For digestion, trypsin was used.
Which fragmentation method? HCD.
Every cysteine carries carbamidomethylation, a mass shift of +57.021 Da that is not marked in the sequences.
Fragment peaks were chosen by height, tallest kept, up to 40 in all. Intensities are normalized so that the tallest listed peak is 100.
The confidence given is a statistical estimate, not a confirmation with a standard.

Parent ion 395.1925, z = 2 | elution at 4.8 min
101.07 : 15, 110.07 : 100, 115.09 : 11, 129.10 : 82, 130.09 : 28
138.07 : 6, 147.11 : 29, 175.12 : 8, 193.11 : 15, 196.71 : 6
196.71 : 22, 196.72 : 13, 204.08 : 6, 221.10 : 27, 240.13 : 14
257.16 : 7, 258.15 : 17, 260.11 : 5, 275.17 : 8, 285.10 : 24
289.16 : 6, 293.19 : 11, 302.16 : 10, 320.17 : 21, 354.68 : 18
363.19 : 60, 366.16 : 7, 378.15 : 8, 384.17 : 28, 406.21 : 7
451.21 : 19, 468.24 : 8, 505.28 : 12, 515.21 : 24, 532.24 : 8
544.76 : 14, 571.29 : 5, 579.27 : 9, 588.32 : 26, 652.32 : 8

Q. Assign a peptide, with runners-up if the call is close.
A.
1) HM[Oxidation]VMQK, 99%

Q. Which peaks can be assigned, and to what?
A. y1 +K 147.11; y2 +Q 275.17; y3 +M 406.21; y4 +V 505.28; y5 +M[Oxidation] 652.32; b2 +HM[Oxidation] 285.10; b3 +V 384.17; b4 +M 515.21; y1-H2O 129.10; y1-NH3 130.09; y2-H2O 257.16; y2-NH3 258.15; y5-CH4SO 588.32; b2-CH4SO 221.10; b3-CH4SO 320.17; b3-H2O 366.16; b4-CH4SO 451.21; b5-CH4SO 579.27; prec-CH4SO(2+) 363.19; int. M[Oxidation]VM 378.15; imm. Q 101.07; imm. H 110.07